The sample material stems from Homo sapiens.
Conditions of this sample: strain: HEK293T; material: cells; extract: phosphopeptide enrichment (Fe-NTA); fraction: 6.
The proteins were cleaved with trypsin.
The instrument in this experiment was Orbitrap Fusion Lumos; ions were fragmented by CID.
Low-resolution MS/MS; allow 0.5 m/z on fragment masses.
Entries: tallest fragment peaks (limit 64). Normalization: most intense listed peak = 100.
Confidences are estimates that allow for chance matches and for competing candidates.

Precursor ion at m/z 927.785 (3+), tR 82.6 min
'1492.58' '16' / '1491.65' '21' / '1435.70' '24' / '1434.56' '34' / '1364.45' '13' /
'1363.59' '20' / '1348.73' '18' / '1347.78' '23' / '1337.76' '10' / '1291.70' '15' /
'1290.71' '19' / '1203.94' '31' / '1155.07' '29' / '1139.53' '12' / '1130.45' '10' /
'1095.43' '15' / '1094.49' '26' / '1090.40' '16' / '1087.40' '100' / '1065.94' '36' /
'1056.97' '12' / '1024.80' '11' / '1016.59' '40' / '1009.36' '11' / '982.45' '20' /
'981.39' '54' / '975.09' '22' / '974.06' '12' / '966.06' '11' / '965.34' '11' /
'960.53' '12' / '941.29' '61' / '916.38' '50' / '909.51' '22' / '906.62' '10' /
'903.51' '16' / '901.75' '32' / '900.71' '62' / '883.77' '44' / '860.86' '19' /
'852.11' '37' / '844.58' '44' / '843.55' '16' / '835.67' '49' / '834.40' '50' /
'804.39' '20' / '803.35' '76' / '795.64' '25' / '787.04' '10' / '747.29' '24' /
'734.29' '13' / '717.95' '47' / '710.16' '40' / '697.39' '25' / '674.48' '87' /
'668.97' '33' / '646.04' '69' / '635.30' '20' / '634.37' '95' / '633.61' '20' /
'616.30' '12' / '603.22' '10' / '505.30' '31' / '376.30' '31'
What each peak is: y1 +K(tmt) (376.30), y2 +E (505.30), y3 +E (634.37), y4 +I (747.29), y5 +S (834.40), y9 (1290.71), y9²⁺ (646.04), y10 +G (1347.78), y10²⁺ (674.48), y11²⁺ +A (710.16), y16²⁺ (941.29), y17²⁺ +S(ph) (1024.80), b3 +(tmt)-QMN (603.22), b4 +M (734.29), b10 (1363.59), b11 +A (1434.56), b11²⁺ (717.95), b12 +G (1491.65), b15²⁺ +PVI (900.71), b20²⁺ (1203.94), y3-H2O (616.30), b5-H3PO4 (803.35), b10-H3PO4²⁺ (633.61), b11-H3PO4²⁺ (668.97), b12-H3PO4²⁺ (697.39), b15-H3PO4²⁺ (852.11), y13²⁺ or b14-H3PO4²⁺ (795.64), y6 or b6-NH3 (981.39), y18²⁺ or b19-H3PO4²⁺ (1090.40), y7 or b8-H3PO4 (1094.49), y3 iso1 (635.30), b5-H3PO4 iso1 (804.39), y9 iso1 (1291.70), y10 iso1 (1348.73), b10 iso1 (1364.45), b11 iso1 (1435.70), b12 iso1 (1492.58)
Suggested sequence: (tmt)-QMNMS(ph)PPPGNAGPVIM(ox)SIEEK(tmt), high, 99%
Mods: a TMT 6/10/11-plex tag on the N-terminus, phosphorylation on S5, oxidation on M16 and a TMT 6/10/11-plex tag on K21; Chemical formula: C110[13C]8H196N27[15N]2O39PS3; Bond coverage: 12 of 20; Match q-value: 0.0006